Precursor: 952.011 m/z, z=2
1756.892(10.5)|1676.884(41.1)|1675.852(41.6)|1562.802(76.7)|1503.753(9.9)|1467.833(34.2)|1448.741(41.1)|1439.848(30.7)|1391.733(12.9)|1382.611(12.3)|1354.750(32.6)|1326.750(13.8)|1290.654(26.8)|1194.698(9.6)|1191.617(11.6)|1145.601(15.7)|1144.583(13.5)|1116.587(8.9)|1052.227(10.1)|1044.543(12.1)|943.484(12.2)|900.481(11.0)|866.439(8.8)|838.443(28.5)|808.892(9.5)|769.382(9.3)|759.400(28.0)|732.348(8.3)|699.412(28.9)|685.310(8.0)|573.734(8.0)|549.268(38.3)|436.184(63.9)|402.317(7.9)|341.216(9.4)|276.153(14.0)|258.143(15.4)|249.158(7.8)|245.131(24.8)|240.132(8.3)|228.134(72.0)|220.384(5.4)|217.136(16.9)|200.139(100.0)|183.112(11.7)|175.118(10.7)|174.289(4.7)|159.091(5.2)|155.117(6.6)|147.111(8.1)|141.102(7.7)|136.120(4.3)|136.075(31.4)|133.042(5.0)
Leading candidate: NILNGTVFREPILC[Carbamidomethyl]EK 0.99
Chemical formula: C84H139N23O25S
Monoisotopic mass: 1902.0033 Da
Intensity explained: 62%
Bonds covered: 11 of 15
Source protein: Isocitrate dehydrogenase [NADP] (MEDL_67662, A0A8S3VHW6)
Protein positions: 139-154
Species: Mytilus edulis
Measured neutral mass: 1902.007 Da
Explained peaks: {"147.111": "y1 +K", "276.153": "y2 +E", "436.184": "y3 +C[Carbamidomethyl]", "549.268": "y4 +L", "759.400": "y6 +PI", "1044.543": "y8 +RE", "1191.617": "y9 +F", "1391.733": "y11 +TV", "1448.741": "y12 +G", "1562.802": "y13 +N", "1675.852": "y14 +L", "838.443": "y14 2+", "228.134": "b2 +NI", "341.216": "b3 +L", "1354.750": "b12", "1467.833": "b13 +L", "1756.892": "b15 +C[Carbamidomethyl]E", "258.143": "y2-H2O", "200.139": "a2", "1326.750": "a12", "943.484": "parent-NH3 2+", "133.042": "imm(C(cam))"}

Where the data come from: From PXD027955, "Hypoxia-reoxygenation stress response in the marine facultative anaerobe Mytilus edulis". Derived from Mytilus edulis. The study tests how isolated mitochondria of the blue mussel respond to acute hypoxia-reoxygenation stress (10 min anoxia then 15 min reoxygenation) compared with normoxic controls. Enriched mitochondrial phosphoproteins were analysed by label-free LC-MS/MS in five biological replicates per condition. Sample conditions: material: digestive gland mitochondria; extract: phosphoprotein enrichment; treatment: hypoxia-reoxygenation (10 min anoxia, 15 min reoxygenation). The peptides come from proteins digested with trypsin. Mass spectrometer used: Q Exactive.